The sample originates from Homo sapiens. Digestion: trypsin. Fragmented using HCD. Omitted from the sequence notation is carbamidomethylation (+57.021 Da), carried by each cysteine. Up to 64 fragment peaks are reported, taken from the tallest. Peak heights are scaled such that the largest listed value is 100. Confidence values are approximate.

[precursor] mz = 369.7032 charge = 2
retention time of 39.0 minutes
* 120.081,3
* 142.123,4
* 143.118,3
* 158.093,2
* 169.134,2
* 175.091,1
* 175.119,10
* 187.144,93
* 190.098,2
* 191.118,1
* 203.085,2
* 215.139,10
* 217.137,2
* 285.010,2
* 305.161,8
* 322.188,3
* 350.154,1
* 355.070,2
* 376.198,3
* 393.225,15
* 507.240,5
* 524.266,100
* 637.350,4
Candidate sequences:
1. TIMAFR: 99%
Chemical formula: C33H55N9O8S; Theoretical neutral mass: 737.3894 Da; Share of listed intensity explained: 93%; Species: Homo sapiens; Precursor neutral mass: 737.392 Da
Fragment ions: 524.266 is y4; 187.144 is a2; 393.225 is y3; 215.139 is b2; 175.119 is y1; 305.161 is y2-17; 507.240 is y4-17; 637.350 is y5; 120.081 is F immonium; 322.188 is y2; 376.198 is y3-17; 158.093 is y1-17; 203.085 is int(MA); 175.091 is int(MA-28); 350.154 is int(MAF)